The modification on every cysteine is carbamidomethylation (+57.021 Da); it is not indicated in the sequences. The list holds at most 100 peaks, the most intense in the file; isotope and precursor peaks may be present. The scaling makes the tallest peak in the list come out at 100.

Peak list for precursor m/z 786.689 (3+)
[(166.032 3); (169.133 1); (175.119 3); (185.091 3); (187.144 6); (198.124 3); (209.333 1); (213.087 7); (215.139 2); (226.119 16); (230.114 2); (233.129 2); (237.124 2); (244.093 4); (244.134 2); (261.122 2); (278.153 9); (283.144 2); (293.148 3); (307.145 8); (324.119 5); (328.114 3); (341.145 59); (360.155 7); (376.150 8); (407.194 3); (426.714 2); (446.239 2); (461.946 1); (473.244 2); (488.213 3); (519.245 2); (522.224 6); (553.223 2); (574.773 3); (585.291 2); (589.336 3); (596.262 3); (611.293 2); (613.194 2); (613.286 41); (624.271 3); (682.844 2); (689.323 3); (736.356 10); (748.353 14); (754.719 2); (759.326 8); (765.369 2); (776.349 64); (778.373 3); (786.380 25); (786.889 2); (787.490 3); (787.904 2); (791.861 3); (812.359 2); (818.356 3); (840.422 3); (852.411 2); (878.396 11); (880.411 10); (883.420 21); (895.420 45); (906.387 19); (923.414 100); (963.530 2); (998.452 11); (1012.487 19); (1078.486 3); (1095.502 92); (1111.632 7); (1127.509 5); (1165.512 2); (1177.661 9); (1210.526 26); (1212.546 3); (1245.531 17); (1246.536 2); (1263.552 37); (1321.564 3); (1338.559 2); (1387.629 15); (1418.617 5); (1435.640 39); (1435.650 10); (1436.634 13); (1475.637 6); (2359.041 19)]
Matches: {"[Carbamyl]-FREHYFPQDPDFITDEMK": 0.85}
Chemical formula: C107H148N26O33S
Calculated monoisotopic mass: 2357.0423 Da
Cleavages seen: 11 of 17
Order not shown by the fragments: F1-H4, P7-Q8, I13-T14, M17-K18
Assignments: 278.153 is y2; 407.194 is y3; 522.224 is y4; 736.356 is y6; 883.420 is y7; 998.452 is y8; 1095.502 is y9; 1210.526 is y10; 1435.640 is y12; 791.861 is y13++; 613.286 is b4; 307.145 is b4++; 776.349 is b5; 923.414 is b6; 574.773 is b8++; 1263.552 is b9; 1475.637 is b11; 261.122 is y2-NH3; 1078.486 is y9-NH3; 1321.564 is y11-NH3; 1418.617 is y12-NH3; 596.262 is b4-NH3; 759.326 is b5-NH3; 906.387 is b6-NH3; 1245.531 is b9-H2O; 585.291 is a4; 748.353 is a5; 895.420 is a6; 185.091 is internal-DP-CO; 187.144 is internal-IT-CO; 198.124 is internal-PQ-CO; 213.087 is internal-DP; 215.139 is internal-IT; 226.119 is internal-PQ; 244.093 is internal-QD; 328.114 is internal-DPD; 341.145 is internal-PQD; 360.155 is internal-PDF; 488.213 is internal-FPQD; 553.223 is internal-PQDPD; 1246.536 is b9-H2O isotope; 1436.634 is y12 isotope

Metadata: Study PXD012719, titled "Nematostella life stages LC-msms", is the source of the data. The analysed material came from Nematostella vectensis. Digested with trypsin. The instrument used was Q Exactive. Fragment peaks have been charge-reduced to 1+ wherever their charge could be determined.